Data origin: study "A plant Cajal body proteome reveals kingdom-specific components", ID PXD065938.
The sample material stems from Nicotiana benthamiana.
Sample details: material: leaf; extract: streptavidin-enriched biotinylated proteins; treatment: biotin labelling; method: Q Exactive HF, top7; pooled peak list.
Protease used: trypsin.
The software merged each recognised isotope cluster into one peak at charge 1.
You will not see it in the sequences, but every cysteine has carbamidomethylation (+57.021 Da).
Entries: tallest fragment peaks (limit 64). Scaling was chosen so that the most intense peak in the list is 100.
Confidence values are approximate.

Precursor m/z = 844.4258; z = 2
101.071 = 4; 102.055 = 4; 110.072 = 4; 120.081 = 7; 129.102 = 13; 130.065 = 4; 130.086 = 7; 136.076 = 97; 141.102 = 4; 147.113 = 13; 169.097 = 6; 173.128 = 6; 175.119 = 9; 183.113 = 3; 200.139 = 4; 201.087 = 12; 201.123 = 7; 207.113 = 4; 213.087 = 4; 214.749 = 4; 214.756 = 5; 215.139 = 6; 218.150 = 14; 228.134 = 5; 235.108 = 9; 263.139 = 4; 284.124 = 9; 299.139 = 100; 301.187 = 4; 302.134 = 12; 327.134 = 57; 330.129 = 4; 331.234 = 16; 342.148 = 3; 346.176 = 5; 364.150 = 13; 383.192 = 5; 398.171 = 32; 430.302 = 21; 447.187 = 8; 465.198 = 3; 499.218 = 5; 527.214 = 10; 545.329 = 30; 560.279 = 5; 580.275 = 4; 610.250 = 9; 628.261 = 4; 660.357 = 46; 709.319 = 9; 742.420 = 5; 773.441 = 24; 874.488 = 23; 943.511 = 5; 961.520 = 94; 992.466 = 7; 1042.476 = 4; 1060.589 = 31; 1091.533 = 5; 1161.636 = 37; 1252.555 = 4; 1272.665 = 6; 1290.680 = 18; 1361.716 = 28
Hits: {"YYAETVSTLN(deam)DVLAK": "99%"}
Elemental formula: C76H118N16O27
Calculated mass: 1686.8352 Da
Mass error: +1.1 ppm
Explained intensity: 87%
Neutral mass: 1686.837 Da
Residues whose order the peaks leave open: none
Annotated peaks: 147.113 [y1] | 218.150 [y2] | 331.234 [y3] | 430.302 [y4] | 545.329 [y5] | 660.357 [y6] | 773.441 [y7] | 874.488 [y8] | 961.520 [y9] | 1060.589 [y10] | 1161.636 [y11] | 1290.680 [y12] | 1361.716 [y13] | 327.134 [b2] | 398.171 [b3] | 527.214 [b4] | 628.261 [b5] | 129.102 [y1-H2O] | 130.086 [y1-NH3] | 200.139 [y2-H2O] | 201.123 [y2-NH3] | 943.511 [y9-H2O] | 1272.665 [y12-H2O] | 610.250 [b5-H2O] | 709.319 [b6-H2O] | 299.139 [a2] | 499.218 [a4] | 201.087 [internal AE] | 207.113 [internal YA-CO] | 215.139 [internal TL] | 235.108 [internal YA] | 284.124 [internal AET-H2O] | 302.134 [internal AET] | 330.129 [internal N(deam)DV] | 364.150 [internal YAE] | 465.198 [internal YAET] | 102.055 [imm. E] | 136.076 [imm. Y]